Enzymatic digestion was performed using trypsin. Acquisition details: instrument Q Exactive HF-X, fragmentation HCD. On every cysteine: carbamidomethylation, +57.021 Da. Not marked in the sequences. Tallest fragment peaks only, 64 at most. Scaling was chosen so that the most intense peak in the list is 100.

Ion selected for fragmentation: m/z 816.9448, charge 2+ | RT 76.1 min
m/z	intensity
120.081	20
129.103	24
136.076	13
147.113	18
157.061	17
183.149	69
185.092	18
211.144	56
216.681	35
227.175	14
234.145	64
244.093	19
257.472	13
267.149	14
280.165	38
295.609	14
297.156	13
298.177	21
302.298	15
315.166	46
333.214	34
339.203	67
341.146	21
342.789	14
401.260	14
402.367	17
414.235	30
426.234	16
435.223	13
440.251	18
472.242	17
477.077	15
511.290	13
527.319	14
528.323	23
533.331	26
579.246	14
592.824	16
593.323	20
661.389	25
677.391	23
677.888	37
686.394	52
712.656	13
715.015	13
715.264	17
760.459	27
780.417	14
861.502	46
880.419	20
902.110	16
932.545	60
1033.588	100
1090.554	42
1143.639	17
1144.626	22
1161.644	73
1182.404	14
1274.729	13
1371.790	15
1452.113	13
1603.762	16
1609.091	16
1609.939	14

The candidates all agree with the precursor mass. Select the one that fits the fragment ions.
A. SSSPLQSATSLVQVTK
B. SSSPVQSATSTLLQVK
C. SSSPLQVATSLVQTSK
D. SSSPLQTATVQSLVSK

The answer is D.

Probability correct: 99%
Fragment matches:
129.103 → y1-18
147.113 → y1
157.061 → b2-18
183.149 → internal-PL-28
185.092 → internal-SP
211.144 → internal-PL
234.145 → y2
244.093 → b3-18
280.165 → internal-SPL-18
297.156 → internal-VQS-18
298.177 → internal-SPL
315.166 → internal-VQS
333.214 → y3
339.203 → internal-PLQ
341.146 → b4-18
414.235 → internal-LQTA
426.234 → internal-SPLQ
440.251 → internal-PLQT
472.242 → b5
511.290 → internal-PLQTA
533.331 → y5
661.389 → y6
677.391 → y13-18^2
677.888 → y13-17^2
686.394 → y13^2
760.459 → y7
861.502 → y8
932.545 → y9
1033.588 → y10
1143.639 → y11-18
1144.626 → y11-17
1161.644 → y11
1274.729 → y12
1371.790 → y13